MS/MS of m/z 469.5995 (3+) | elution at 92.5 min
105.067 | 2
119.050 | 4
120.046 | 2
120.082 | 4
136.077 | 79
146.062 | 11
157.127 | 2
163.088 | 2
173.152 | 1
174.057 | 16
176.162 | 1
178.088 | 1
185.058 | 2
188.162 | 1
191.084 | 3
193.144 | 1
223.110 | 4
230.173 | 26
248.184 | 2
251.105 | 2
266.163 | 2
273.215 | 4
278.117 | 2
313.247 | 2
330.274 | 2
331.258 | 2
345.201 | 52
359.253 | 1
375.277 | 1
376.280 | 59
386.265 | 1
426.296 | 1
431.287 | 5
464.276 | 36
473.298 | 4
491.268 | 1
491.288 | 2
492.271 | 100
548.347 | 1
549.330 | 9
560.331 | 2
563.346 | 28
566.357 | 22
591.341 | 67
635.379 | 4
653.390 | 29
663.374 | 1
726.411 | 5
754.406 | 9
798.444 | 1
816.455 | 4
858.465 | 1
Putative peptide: [+229.1629]-DFVYSW[+3.9949]K[+229.1629] - good
Formula: C62[13C]8H101N11[15N]2O17
Monoisotopic mass: 1405.7647 Da
Precursor mass error: +8.5 ppm
Bonds covered: 6 of 6
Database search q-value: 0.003
Source protein: Extracellular solute-binding protein family 5 (Dhaf_3016, B8FZX8)
Protein positions: 118-124
Taxon: Desulfitobacterium hafniense
Measured neutral mass: 1405.777 Da
Annotated peaks: 492.27 b2, 136.08 Imm-Y, 591.34 b3, 376.28 y1, 345.20 b1, 464.28 a2, 653.39 y3, 563.35 a3, 230.17 cleaved tag, 566.36 y2, 754.41 b4, 549.33 y2-NH3, 726.41 a4, 816.46 y4, 635.38 y3-H2O, 223.11 internal YS-CO, 120.08 Imm-F, 251.11 internal YS, 278.12 internal SW[+3.9949], 359.25 y1-NH3, 548.35 y2-H2O, 798.44 y4-H2O

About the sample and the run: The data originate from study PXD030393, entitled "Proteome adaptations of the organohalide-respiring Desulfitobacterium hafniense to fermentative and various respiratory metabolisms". Derived from Desulfitobacterium hafniense DCB-2. Conditions of this sample: strain: DCB-2; material: cells; extract: OFF-Gel peptide fraction; fraction: 06. Proteins were subjected to digestion with trypsin. MS2 spectra: HCD, acquired on Orbitrap Fusion Lumos.